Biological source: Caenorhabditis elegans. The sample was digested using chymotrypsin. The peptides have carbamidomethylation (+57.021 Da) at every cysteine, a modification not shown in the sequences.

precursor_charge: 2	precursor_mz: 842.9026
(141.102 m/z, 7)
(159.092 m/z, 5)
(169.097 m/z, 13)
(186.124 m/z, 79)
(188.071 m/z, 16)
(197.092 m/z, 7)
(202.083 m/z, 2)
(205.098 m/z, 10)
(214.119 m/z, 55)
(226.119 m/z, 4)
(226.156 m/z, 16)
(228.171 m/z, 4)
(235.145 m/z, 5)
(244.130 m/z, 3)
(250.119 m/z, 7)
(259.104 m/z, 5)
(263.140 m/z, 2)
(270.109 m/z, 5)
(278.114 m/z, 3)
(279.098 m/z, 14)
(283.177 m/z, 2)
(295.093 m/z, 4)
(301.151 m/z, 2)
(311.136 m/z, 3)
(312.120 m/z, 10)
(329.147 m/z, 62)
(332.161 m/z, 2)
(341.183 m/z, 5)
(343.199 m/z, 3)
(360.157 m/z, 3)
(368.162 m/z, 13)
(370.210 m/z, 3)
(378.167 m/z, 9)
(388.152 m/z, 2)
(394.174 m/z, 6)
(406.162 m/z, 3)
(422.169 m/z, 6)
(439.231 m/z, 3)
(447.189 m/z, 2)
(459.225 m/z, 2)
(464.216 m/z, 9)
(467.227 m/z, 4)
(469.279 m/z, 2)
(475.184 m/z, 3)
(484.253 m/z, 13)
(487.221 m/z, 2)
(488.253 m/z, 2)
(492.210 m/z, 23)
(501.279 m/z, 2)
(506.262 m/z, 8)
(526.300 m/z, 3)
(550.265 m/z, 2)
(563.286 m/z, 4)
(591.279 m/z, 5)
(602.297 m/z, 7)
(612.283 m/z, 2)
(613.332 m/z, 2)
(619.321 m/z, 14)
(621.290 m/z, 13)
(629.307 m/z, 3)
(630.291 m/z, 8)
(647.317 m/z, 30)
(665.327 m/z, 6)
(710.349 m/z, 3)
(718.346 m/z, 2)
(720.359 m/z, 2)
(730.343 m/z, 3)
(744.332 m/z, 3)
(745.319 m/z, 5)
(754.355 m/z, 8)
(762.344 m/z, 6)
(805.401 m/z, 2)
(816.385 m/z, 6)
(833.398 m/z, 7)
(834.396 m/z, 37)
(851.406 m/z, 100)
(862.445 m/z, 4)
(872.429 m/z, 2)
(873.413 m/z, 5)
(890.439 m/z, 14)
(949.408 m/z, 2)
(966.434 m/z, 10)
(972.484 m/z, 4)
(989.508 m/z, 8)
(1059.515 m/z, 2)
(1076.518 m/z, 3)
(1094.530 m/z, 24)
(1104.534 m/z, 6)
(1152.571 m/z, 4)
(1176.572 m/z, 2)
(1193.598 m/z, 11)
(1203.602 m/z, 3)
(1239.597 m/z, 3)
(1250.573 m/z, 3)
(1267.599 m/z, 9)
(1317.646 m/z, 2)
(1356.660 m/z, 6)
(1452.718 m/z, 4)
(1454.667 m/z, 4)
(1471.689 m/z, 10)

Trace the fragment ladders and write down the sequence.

With m/z 842.9026 and charge 2+, the precursor has a neutral mass of 1683.791 Da.

The y ladder begins at 19.018 (water plus a proton) and is read from the C-terminus:
y1 205.098: +186.080 = W
y2 368.162: +163.064 = Y
y 754.355: +386.193 = a gap, left open
y 851.406: +97.051 = P
y 966.434: +115.028 = D
y 1094.530: +128.096 = K
y 1193.598: +99.068 = V
y 1356.660: +163.062 = Y
y 1471.689: +115.029 = D
Last y ion to MH+: 213.11 = a mass that would fit G + R, or N + V

b series, reading in from the N-terminus, initial value a proton (1.007):
b2 214.119: +213.112 = a mass that would fit G + R, or N + V
b3 329.147: +115.028 = D
b4 492.210: +163.063 = Y
b5 591.279: +99.069 = V
b7 834.396: +243.117 = a mass that would fit D + K, or G + W, or R + S
b 1203.602: +369.206 = a gap, left open
b 1317.646: +114.044 = N
From the last b ion to the whole peptide (MH+, less water): 349.14 = a mass that would fit W + Y

From b 1203.602, y 754.355 and the neutral mass: 272.15 = a gap, left open

Sequence with mass gaps: [213.112]DYVKDP[272.15]NYW.

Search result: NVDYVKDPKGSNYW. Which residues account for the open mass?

The gap of 213.112 is NV, calculated 213.111.
The gap of 272.15 is KGS, calculated 272.148.
Whole peptide: calculated 1683.789 Da, measured 1683.791.

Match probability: 0.99
Explained peaks: 205.10 -> y1 | 368.16 -> y2 | 754.36 -> y6 | 851.41 -> y7 | 966.43 -> y8 | 1094.53 -> y9 | 1193.60 -> y10 | 1356.66 -> y11 | 1471.69 -> y12 | 214.12 -> b2 | 329.15 -> b3 | 492.21 -> b4 | 591.28 -> b5 | 834.40 -> b7 | 1203.60 -> b11 | 1317.65 -> b12 | 833.40 -> y7-H2O | 949.41 -> y8-NH3 | 1076.52 -> y9-H2O | 1176.57 -> y10-NH3 | 1454.67 -> y12-NH3 | 197.09 -> b2-NH3 | 311.14 -> b3-H2O | 312.12 -> b3-NH3 | 475.18 -> b4-NH3 | 816.39 -> b7-H2O | 186.12 -> a2 | 301.15 -> a3 | 464.22 -> a4 | 563.29 -> a5 | 202.08 -> int. SN | 226.16 -> int. PK | 228.17 -> int. VK | 235.15 -> int. YV-CO | 244.13 -> int. KD | 250.12 -> int. NY-CO | 259.10 -> int. GSN | 263.14 -> int. YV | 278.11 -> int. NY | 279.10 -> int. DY | 283.18 -> int. PKG | 341.18 -> int. KDP | 343.20 -> int. VKD | 370.21 -> int. PKGS | 378.17 -> int. VDY | 422.17 -> int. GSNY | 469.28 -> int. KDPK | 484.25 -> int. PKGSN | 506.26 -> int. DYVK | 647.32 -> int. PKGSNY | 159.09 -> imm. W